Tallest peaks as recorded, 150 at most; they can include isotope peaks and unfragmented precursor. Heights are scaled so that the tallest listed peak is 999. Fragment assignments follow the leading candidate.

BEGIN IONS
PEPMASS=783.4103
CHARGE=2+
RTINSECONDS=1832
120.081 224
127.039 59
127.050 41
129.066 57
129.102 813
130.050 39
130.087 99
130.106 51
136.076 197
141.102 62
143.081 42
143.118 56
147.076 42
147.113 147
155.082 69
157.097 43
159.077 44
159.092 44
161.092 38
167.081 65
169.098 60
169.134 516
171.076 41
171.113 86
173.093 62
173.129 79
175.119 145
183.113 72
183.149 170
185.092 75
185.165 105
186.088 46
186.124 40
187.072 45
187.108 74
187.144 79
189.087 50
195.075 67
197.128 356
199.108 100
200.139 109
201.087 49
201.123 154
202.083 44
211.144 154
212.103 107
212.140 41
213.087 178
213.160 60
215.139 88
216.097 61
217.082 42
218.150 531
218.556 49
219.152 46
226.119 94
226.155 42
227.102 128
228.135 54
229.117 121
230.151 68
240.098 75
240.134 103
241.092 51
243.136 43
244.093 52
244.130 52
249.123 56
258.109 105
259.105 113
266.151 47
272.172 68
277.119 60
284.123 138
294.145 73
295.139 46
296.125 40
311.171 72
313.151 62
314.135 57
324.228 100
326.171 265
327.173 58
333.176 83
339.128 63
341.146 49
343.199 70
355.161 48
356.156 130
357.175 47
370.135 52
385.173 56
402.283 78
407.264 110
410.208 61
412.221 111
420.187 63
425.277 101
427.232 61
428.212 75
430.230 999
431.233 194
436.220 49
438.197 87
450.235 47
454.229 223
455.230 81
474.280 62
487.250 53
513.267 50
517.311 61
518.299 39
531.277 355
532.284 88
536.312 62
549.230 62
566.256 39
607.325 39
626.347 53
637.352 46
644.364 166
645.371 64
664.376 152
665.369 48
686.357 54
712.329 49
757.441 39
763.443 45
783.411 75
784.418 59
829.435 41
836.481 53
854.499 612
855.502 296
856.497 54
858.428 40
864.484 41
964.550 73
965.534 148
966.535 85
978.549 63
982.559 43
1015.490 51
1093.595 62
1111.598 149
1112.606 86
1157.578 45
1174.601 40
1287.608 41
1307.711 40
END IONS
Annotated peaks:
mz,ion
147.11,y1+ +K
218.15,y2+ +A
333.18,y3+ +D
430.23,y4+ +P
531.28,y5+ +T
644.36,y6+ +L
757.44,y7+ +I
854.50,y8+ +P
982.56,y9+ +Q
1111.60,y10+ +E
1307.71,y12+ +PV
259.11,b3+ +GSN
356.16,b4+ +P
712.33,b7+ +VEQ
129.10,y1-H2O+
130.09,y1-NH3+
200.14,y2-H2O+
201.12,y2-NH3+
412.22,y4-H2O+
513.27,y5-H2O+
626.35,y6-H2O+
836.48,y8-H2O+
964.55,y9-H2O+
965.53,y9-NH3+
1093.60,y10-H2O+
127.05,b2-H2O+
241.09,b3-H2O+
339.13,b4-NH3+
438.20,b5-NH3+
566.26,b6-H2O+
783.41,p++
284.12,int PDA
296.13,int TPD-H2O
311.17,int NPV
314.14,int TPD
324.23,int PIL
326.17,int PVE
355.16,int EQP
357.18,int VEQ
385.17,int TPDA
425.28,int PILT
454.23,int PVEQ
637.35,int PILTPD
130.11,y1-H2O+ iso1
219.15,y2+ iso1
327.17,int PVE iso1
431.23,y4+ iso1
455.23,int PVEQ iso1
532.28,y5+ iso1
645.37,y6+ iso1
855.50,y8+ iso1
966.54,y9-NH3+ iso1
1112.61,y10+ iso1
Interpretation: GSNPVEQPILTPDAK, probability 99%
Calculated monoisotopic mass: 1564.8097 Da
Precursor error: -2.3 ppm
Share of listed intensity explained: 51%

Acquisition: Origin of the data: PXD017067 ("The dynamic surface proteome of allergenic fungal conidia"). Recorded for this sample: organism: Alternaria alternata; material: resting conidia. Digestion of the proteins employed trypsin. Instrument used: Q Exactive.